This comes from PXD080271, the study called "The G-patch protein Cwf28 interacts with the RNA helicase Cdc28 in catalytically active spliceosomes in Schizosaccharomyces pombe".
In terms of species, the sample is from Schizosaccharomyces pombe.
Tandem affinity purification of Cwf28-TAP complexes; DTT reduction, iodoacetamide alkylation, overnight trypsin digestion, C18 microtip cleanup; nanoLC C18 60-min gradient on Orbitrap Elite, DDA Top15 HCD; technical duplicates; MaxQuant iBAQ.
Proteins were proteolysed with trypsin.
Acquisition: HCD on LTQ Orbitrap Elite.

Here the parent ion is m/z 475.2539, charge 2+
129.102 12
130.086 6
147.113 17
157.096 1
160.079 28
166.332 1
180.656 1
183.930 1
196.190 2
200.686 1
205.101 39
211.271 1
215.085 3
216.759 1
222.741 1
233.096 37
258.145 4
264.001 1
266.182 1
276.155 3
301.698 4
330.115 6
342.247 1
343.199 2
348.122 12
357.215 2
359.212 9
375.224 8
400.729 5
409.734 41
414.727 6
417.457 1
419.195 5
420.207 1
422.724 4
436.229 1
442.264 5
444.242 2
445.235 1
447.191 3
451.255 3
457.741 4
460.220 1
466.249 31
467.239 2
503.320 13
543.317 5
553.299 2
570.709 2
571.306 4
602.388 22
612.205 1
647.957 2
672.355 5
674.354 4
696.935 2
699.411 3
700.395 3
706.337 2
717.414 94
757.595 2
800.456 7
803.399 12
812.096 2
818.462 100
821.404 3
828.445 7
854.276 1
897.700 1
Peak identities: 129.102 y1-H2O+, 130.086 y1-NH3+, 147.113 y1+, 205.101 a2+, 215.085 b2-H2O+, 233.096 b2+, 258.145 y2-H2O+, 276.155 y2+, 301.698 y5++, 330.115 b3-H2O+, 343.199 internal DVK, 348.122 b3+, 357.215 y3-H2O+, 359.212 y6++, 375.224 y3+, 400.729 y7-H2O++, 409.734 y7++, 419.195 a4+, 442.264 internal DVKV, 447.191 b4+, 466.249 prec-H2O++, 503.320 y4+, 602.388 y5+, 674.354 b6+, 717.414 y6+, 800.456 y7-H2O+, 803.399 b7+, 818.462 y7+
Putative peptide: MTDVKVEK
Match probability: 0.99
Also possible: none
Mods: none | Monoisotopic mass: 948.4950 Da | Precursor error: -1.9 ppm | Matched intensity: 81% | Protein match: Pre-mRNA-splicing factor ATP-dependent RNA helicase-like protein cdc28 (cdc28, Q10752) | Position in protein: 402-409 | Protein's organism: Schizosaccharomyces pombe | Measured neutral mass: 948.493 Da | Residues the ladder does not order: none